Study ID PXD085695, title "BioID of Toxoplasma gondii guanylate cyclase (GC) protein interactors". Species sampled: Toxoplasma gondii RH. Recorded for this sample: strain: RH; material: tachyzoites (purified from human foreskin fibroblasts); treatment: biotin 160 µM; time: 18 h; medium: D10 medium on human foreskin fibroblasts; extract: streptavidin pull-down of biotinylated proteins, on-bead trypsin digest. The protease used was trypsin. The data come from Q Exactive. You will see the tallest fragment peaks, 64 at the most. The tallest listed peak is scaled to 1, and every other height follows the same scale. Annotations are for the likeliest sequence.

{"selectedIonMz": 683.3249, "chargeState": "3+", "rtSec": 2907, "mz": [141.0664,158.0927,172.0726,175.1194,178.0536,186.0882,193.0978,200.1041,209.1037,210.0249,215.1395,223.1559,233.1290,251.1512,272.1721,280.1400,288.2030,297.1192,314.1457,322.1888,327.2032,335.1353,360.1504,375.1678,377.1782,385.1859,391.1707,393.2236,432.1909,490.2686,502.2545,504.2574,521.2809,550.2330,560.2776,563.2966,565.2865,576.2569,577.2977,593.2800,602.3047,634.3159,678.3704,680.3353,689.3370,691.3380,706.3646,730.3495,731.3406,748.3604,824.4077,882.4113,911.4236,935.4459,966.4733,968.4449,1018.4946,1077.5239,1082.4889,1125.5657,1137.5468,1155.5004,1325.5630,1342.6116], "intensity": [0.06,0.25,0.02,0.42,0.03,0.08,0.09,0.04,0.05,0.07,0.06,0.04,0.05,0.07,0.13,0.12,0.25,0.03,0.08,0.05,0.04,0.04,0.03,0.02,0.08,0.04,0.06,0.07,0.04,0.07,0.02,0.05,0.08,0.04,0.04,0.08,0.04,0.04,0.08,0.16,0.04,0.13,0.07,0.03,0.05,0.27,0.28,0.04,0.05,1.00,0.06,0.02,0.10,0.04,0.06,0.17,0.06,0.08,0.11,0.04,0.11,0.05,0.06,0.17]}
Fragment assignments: 175.1194 [y1+], 377.1782 [y3+], 577.2977 [y5+], 634.3159 [y6+], 691.3380 [y7+], 748.3604 [y8+], 911.4236 [y9+], 968.4449 [y10+], 1082.4889 [y11+], 1342.6116 [y13+], 186.0882 [b2+], 314.1457 [b3+], 385.1859 [b4+], 593.2800 [b6+], 706.3646 [b7+], 966.4733 [b9+], 1137.5468 [b11+], 360.1504 [y3-NH3+], 730.3495 [y8-H2O+], 731.3406 [y8-NH3+], 297.1192 [b3-NH3+], 576.2569 [b6-NH3+], 689.3370 [b7-NH3+], 158.0927 [a2+], 565.2865 [a6+], 678.3704 [a7+], 172.0726 [NG internal], 200.1041 [AQ internal], 209.1037 [AH internal], 223.1559 [HL-CO internal], 251.1512 [HL internal], 280.1400 [AAH internal], 322.1888 [AHL internal], 335.1353 [YNG internal], 375.1678 [PYN internal], 393.2236 [AAHL internal], 432.1909 [PYNG internal]
First choice: NAQAAHLPYNGYGGGSLSDR
Confidence: 0.99
PTMs: none | Elemental formula: C87H130N28O30 | Monoisotopic mass: 2046.9508 Da | Intensity explained: 73% | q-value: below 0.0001 | Protein match: Uncharacterized protein (BN1205_049580, B9QNY7) | Residues: 377-396 | Protein's organism: Toxoplasma gondii